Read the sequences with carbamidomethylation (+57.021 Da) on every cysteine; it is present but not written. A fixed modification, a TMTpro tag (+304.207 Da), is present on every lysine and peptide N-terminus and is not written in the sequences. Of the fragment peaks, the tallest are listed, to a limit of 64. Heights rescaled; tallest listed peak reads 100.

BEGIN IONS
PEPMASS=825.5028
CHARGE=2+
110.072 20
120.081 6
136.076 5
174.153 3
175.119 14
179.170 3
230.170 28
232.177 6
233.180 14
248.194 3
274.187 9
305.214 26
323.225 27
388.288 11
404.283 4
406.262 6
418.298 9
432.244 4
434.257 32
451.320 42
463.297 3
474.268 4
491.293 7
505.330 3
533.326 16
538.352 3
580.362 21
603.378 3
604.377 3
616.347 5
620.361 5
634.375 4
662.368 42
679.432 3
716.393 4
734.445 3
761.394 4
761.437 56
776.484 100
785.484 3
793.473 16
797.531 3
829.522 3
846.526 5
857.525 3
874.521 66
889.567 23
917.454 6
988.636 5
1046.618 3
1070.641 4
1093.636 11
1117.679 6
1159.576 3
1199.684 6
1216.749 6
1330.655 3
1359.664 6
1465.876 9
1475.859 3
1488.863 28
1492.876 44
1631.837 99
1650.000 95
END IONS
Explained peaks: 451.320: y1 +K, 580.362: y2 +E, 679.432: y3 +V, 776.484: y4 +P, 889.567: y5 +L, 988.636: y6 +V, 1117.679: y7 +E, 1216.749: y8 +V, 434.257: b1 +E, 533.326: b2 +V, 662.368: b3 +E, 761.437: b4 +V, 874.521: b5 +L, 1070.641: b7 +PV, 1199.684: b8 +E, 406.262: a1, 505.330: a2, 634.375: a3, 846.526: a5, 1650.000: parent, 305.214: whole tag
ID: EVEVLPVEK 0.99
Modified residues: only the fixed ones; Chemical formula: C63[13C]14H130N12[15N]4O22; Calculated mass: 1648.9897 Da; Intensity explained: 56%; Bond coverage: 8 of 8; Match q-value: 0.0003; Observed mass: 1648.991 Da; Stretches of unproven order: none

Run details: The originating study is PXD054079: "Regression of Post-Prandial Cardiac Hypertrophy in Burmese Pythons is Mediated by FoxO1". The sample under study is from Python bivittatus. Sample details: material: heart ventricle tissue; mixed: pooled feeding timepoints (TMT multiplex). The digestion used trypsin. Spectra from Q Exactive HF-X. The software merged each recognised isotope cluster into one peak at charge 1.